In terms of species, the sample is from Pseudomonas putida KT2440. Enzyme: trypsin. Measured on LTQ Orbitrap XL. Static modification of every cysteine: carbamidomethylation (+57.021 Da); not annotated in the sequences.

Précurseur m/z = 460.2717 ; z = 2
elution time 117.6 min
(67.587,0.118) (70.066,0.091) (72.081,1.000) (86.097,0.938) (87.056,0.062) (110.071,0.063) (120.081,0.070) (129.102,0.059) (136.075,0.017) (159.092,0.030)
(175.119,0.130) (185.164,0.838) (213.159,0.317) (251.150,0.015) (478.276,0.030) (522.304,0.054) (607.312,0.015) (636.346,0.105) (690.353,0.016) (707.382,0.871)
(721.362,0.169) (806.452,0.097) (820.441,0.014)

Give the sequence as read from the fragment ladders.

The precursor's neutral mass is 918.529 Da, given m/z 460.2717 and charge 2+.

y ions read from the C-terminal end; the starting point is water plus a proton (19.018):
y1 175.119: +156.101 = R
y? 522.304: +347.185 = a stretch of undetermined residues
y? 636.346: +114.042 = N
y? 707.382: +71.036 = A
y? 806.452: +99.070 = V
Spacing between the final y ion and MH+: 113.08 = L/I

From these steps alone: LVAN[gap 347.185]R. Any L could be I.

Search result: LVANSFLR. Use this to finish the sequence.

SFL accounts for the 347.185 gap (calc. 347.185).
Its calculated mass is 918.529 Da, and the precursor gives 918.529.

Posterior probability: 99%
Peak assignments:
72.081  imm V
86.097  imm L/I
87.056  imm N
120.081  imm F
175.119  y1
185.164  a2
213.159  b2
522.304  y4
636.346  y5
690.353  y6-NH3
707.382  y6
806.452  y7